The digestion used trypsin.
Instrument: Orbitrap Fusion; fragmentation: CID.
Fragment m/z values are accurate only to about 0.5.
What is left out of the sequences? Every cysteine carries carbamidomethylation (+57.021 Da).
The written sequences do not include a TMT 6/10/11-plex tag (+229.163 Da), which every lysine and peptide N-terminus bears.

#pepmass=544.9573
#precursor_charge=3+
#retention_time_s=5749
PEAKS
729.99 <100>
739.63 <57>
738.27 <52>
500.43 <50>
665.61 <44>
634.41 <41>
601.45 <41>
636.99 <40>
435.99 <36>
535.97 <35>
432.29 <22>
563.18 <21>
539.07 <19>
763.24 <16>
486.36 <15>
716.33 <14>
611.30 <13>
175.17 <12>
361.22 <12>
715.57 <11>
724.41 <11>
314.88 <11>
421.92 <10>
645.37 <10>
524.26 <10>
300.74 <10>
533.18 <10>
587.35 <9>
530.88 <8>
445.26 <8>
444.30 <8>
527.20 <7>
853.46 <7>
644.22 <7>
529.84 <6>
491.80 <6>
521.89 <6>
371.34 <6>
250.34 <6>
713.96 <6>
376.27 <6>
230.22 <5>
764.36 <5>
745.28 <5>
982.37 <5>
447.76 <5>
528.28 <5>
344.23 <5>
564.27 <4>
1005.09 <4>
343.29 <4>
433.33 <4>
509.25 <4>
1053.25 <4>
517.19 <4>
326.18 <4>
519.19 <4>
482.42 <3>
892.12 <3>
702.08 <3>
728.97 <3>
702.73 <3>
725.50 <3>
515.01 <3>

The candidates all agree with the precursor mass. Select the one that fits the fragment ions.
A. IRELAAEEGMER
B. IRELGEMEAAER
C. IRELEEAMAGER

Best fit: C
How many b and y ions does each candidate match? 11 for A, 11 for B and 20 for C.

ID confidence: 0.99
Annotated peaks:
175.17,y(1)
250.34,b(2)²⁺
314.88,b(3)²⁺
344.23,y(3)-NH3
361.22,y(3)
371.34,b(4)²⁺
432.29,y(4)
433.33,y(4) 13C
435.99,b(5)²⁺
482.42,b(2)-NH3
500.43,b(6)²⁺
535.97,b(7)²⁺
539.07,precursor-H2O³⁺
563.18,y(5)
564.27,y(5) 13C
601.45,b(8)²⁺
611.30,b(3)-NH3
634.41,y(6)
636.99,b(9)²⁺
665.61,b(10)²⁺
724.41,b(4)-NH3
725.50,b(4)-NH3 13C
729.99,b(11)²⁺
763.24,y(7)
764.36,y(7) 13C
853.46,b(5)-NH3